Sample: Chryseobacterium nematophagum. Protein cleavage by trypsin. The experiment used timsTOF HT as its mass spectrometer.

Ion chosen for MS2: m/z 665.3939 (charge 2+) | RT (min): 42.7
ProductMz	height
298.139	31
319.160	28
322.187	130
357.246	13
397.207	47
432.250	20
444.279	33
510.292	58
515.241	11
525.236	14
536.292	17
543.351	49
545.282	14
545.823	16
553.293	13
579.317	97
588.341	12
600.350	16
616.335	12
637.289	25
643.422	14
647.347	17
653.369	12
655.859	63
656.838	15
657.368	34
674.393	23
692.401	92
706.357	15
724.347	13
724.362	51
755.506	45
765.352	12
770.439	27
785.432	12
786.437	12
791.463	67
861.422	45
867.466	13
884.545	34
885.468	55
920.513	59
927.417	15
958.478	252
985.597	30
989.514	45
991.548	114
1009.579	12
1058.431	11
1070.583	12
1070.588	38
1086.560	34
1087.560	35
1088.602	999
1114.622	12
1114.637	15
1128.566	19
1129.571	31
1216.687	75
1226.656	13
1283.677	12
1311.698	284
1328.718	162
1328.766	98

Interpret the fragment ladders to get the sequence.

The 2+ precursor at m/z 665.3939 corresponds to a neutral mass of 1328.773 Da.

y-ion series, C-terminus onward, starting at 19.018 (water plus a proton):
y(n) 319.160: +300.142 = a gap (could be H + Y, or N + W, in either order)
y(n) 432.250: +113.090 = L/I
y(n) 579.317: +147.067 = F
y(n) 692.401: +113.084 = L/I
y(n) 791.463: +99.062 = V
y(n) 920.513: +129.050 = E
y(n) 991.548: +71.035 = A
y(n) 1088.602: +97.054 = P
y(n) 1216.687: +128.085 = K
What is left from the last y ion to MH+: 113.09 = L/I

Partial sequence: LKPAEVLFL[300.142]. Mass does not tell L from I, so L stands for either.

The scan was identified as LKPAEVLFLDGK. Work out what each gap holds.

300.142: DGK, 300.143 by calculation
Total: 1328.770 Da calculated, 1328.773 Da from the precursor.

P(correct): 0.99
Peak labels: 1088.602 y10, 991.548 y9, 579.317 y5, 692.401 y6, 1216.687 y11, 791.463 y7, 920.513 y8, 510.292 internal PAEVL, 397.207 internal PAEV, 1070.588 y10-H2O, 298.139 internal PAE, 319.160 y3, 674.393 y6-H2O, 432.250 y4, 536.292 y10-NH3(2+)